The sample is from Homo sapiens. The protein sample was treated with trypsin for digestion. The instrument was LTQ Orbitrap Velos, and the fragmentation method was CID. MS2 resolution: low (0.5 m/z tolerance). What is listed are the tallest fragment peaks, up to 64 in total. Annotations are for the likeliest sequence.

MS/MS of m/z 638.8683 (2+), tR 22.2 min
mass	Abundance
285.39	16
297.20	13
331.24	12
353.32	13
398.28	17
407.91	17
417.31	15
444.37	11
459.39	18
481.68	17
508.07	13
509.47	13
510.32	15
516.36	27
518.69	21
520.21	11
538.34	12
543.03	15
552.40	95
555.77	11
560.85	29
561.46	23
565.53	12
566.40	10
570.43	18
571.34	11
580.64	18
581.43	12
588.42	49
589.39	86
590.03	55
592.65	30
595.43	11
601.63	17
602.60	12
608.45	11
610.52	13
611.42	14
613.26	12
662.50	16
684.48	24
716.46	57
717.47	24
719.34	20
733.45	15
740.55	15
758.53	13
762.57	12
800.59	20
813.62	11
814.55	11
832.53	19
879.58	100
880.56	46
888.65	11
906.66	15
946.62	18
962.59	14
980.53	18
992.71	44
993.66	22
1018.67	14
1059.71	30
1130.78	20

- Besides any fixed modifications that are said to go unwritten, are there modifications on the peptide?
  Modifications to report: none.

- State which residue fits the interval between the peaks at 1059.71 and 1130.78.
  The gap comes to 71.07. The residue that fits is alanine (A), residue mass 71.04.

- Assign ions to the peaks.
  331.24 y3 +LAK, 459.39 y4 +Q, 588.42 y5 +E, 716.46 y6 +K, 879.58 y7 +Y, 992.71 y8 +L, 589.39 y10(2+) +GQ, 285.39 b3 +VGQ, 398.28 b4 +L, 561.46 b5 +Y, 946.62 b8 +KEQ, 1059.71 b9 +L, 1130.78 b10 +A, 570.43 y5-H2O, 800.59 b7-H2O, 717.47 y6 M+1, 880.56 y7 M+1, 993.66 y8 M+1

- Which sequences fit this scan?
  VGQLYKEQLAK
ID confidence: 0.99